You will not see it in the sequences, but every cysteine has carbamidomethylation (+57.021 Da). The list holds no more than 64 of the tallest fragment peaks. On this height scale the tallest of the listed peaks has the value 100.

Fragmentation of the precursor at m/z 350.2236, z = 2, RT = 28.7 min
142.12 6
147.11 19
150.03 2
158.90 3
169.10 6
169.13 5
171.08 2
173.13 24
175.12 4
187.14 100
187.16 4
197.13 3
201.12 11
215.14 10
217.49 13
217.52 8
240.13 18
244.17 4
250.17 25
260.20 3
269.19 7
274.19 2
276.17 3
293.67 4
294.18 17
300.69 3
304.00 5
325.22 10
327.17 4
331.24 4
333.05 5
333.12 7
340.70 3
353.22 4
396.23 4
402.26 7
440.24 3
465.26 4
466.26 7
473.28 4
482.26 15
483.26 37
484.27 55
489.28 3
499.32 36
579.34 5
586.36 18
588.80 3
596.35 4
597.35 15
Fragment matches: 499.32 y5, 250.17 y5(2+), 173.13 a2, 147.11 y1, 586.36 y6, 240.13 internal PAA, 201.12 b2, 353.22 internal PAAI, 327.17 internal SPAA, 331.24 y3, 260.20 y2
Top candidate: ISPAAIK, fairly high
Mods: none; Precursor mass error: -0.0 ppm; Cleavages seen: 5 of 6; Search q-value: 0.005; Species: Danio rerio

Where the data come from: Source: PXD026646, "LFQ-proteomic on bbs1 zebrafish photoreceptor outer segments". Species: Danio rerio. Experimental condition: material: photoreceptor outer segments (retina); genotype: bbs1 knockout; time: adult, 5 months; extract: sucrose gradient enriched outer segments. Digested with trypsin. MS/MS on Q Exactive HF, fragmentation by HCD.